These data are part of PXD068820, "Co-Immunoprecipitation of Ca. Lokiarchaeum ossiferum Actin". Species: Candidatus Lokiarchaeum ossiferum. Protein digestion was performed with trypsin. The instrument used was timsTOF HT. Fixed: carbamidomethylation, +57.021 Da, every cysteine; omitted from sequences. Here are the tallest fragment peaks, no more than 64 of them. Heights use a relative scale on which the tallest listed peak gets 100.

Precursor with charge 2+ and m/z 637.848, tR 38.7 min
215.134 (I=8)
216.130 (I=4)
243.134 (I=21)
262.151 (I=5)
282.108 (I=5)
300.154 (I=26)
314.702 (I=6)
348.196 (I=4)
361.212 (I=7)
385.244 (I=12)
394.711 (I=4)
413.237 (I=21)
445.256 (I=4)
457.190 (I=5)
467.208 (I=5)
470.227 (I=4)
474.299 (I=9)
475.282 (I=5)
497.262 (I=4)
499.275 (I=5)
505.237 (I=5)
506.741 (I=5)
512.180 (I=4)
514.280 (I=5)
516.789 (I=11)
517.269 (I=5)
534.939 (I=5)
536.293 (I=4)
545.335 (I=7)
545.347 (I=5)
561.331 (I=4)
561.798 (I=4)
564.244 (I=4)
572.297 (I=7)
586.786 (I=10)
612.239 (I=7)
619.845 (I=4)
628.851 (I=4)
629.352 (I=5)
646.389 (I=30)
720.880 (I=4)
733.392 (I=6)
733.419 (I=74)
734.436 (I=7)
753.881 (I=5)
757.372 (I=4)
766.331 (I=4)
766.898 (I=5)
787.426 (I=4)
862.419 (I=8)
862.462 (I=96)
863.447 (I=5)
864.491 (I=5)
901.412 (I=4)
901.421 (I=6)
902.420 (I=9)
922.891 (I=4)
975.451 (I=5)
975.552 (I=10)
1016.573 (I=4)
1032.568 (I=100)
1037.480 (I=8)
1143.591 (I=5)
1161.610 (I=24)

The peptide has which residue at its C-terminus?
The residue is arginine (R).

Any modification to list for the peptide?
Modifications to report: none.

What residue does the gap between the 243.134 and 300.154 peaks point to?
Taking the difference yields 57.020, in agreement with glycine (G), residue mass 57.021.

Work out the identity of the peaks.
262.151: y2 +SR; 474.299: y4 +LV; 545.335: y5 +A; 646.389: y6 +T; 733.419: y7 +S; 862.462: y8 +E; 975.552: y9 +L; 1032.568: y10 +G; 516.789: y10++; 1161.610: y11 +E; 243.134: b2 +IE; 300.154: b3 +G; 413.237: b4 +L; 1143.591: y11-H2O; 572.297: y11-H2O++; 385.244: a4; 628.851: precursor-H2O++; 629.352: precursor-H2O++ 13C

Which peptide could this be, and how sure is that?
#1 IEGLESTALVSR (0.99)

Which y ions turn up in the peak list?
y2, y4, y5, y6, y7, y8, y9, y10 and y11.

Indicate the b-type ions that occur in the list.
b2, b3 and b4.